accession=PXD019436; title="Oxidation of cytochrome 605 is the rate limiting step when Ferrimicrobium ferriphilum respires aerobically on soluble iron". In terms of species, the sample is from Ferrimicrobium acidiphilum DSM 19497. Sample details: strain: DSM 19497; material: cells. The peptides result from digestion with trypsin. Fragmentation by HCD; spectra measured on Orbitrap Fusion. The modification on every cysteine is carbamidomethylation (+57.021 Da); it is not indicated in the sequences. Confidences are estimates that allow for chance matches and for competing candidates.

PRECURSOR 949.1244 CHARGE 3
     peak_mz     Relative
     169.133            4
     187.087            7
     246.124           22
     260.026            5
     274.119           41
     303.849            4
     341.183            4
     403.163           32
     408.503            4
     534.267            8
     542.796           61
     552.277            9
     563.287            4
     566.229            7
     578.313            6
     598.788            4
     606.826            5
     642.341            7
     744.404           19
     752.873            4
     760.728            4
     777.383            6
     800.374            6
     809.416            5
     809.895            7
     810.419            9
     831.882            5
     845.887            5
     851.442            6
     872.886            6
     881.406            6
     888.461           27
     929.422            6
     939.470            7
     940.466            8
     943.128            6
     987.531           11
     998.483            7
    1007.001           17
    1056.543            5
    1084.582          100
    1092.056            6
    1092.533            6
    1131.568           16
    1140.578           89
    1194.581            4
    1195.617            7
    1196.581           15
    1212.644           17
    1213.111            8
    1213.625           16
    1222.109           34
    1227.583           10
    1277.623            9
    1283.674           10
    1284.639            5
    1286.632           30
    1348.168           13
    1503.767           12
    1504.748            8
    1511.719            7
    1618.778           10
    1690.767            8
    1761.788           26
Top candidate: SWQ(+0.98)YPAVGHTVN(+0.98)GYAGAPVGSPIYHSK
Est. probability: 99%
Alternative assignments: -
Molecular formula: C131H185N33O39 | Monoisotopic mass: 2844.3507 Da | Error: +0.2 ppm | Share of listed intensity explained: 79% | Bonds covered: 16 of 26 | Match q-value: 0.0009 | Protein's organism: Ferrimicrobium acidiphilum | Neutral mass: 2844.351 Da
Interpreted peaks: a2 246.124 | b2 274.119 | internal-PVGS 341.183 | b3 403.163 | y4 534.267 | y10^2 542.796 | b4 566.229 | y11^2 578.313 | y12^2 606.826 | y13^2 642.341 | y6 744.404 | y16^2 809.895 | b16^2 845.887 | b17-NH3^2 872.886 | b17^2 881.406 | y8 888.461 | p-H2O^3 943.128 | y9 987.531 | y20-NH3^2 998.483 | y20^2 1007.001 | y21^2 1056.543 | y10 1084.582 | y22^2 1092.056 | y23-H2O^2 1131.568 | y23^2 1140.578 | y12-NH3 1195.617 | y12 1212.644 | y24-H2O^2 1213.111 | y24^2 1222.109 | b11 1227.583 | y25-H2O^2 1277.623 | y13 1283.674 | y25^2 1286.632 | y15 1503.767 | y16 1618.778 | b16 1690.767 | b17 1761.788